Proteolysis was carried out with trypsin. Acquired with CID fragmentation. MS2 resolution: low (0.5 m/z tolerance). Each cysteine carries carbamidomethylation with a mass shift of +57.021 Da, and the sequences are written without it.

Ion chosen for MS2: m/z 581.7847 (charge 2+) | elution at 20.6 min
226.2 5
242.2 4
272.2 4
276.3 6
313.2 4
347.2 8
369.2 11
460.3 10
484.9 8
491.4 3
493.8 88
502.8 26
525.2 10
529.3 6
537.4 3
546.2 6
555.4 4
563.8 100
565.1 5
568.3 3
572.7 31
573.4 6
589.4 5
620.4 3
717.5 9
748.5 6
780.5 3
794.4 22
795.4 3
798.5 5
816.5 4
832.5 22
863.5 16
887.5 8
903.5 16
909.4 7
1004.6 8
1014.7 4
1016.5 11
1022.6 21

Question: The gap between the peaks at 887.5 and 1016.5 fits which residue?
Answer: With a residue mass of 129.0, glutamate (E) matches the gap of 129.0.

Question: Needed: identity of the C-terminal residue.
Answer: Lysine, K.

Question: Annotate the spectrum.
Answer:
| m/z | ion |
|---|---|
| 276.3 | y2 |
| 347.2 | y3 |
| 460.3 | y4 |
| 589.4 | y5 |
| 717.5 | y6 |
| 832.5 | y7 |
| 903.5 | y8 |
| 1004.6 | y9 |
| 502.8 | y9++ |
| 816.5 | b8 |
| 887.5 | b9 |
| 1016.5 | b10 |
| 493.8 | y9-H2O++ |
| 242.2 | b3-H2O |
| 313.2 | b4-H2O |
| 798.5 | b8-H2O |
| 572.7 | p-H2O++ |

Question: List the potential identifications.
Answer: ASTADQELAEK
How sure: high, 99%

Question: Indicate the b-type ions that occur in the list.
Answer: b8, b9 and b10.